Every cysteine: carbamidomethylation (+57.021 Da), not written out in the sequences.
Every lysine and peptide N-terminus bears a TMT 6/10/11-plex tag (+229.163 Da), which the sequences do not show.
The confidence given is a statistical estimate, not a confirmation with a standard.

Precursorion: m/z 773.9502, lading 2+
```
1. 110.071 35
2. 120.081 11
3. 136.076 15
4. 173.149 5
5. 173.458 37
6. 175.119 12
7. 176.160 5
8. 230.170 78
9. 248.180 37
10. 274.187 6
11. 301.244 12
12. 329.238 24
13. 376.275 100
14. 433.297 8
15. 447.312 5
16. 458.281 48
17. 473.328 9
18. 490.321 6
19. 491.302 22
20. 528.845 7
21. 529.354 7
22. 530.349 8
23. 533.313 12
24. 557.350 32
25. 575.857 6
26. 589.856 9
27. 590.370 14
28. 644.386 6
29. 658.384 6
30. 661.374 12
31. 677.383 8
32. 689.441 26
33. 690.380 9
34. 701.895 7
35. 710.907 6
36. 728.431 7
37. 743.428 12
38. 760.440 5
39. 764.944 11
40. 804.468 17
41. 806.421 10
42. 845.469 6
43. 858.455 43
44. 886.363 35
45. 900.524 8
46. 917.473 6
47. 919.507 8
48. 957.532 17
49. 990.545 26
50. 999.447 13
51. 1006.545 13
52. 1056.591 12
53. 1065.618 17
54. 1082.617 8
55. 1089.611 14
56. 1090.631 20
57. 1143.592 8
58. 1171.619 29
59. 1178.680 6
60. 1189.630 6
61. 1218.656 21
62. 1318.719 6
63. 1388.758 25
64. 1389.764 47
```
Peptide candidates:
1. VEVWDVVDK (prob. 0.99)
PTMs: only the fixed ones
Protein: Rab-like protein 6 (RABL6, Q3YEC7)
Location: 96-104
Residues the ladder does not order: none
Labelled peaks: 376.275 y1; 491.302 y2; 590.370 y3; 689.441 y4; 804.468 y5; 990.545 y6; 1089.611 y7; 1218.656 y8; 329.238 b1; 458.281 b2; 557.350 b3; 743.428 b4; 858.455 b5; 1056.591 b7; 1171.619 b8; 301.244 a1; 529.354 a3; 764.944 prec-H2O++; 230.170 whole tag

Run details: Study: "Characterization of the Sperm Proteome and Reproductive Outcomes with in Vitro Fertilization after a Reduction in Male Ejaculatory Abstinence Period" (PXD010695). This one is from Homo sapiens. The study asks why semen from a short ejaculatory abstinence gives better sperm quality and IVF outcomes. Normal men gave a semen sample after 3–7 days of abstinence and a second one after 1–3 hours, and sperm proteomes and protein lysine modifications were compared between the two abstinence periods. Sample details: material: sperm from semen; clinical group: normal. Protease: trypsin. The mass spectrometer used was Orbitrap Fusion, with HCD as the fragmentation method.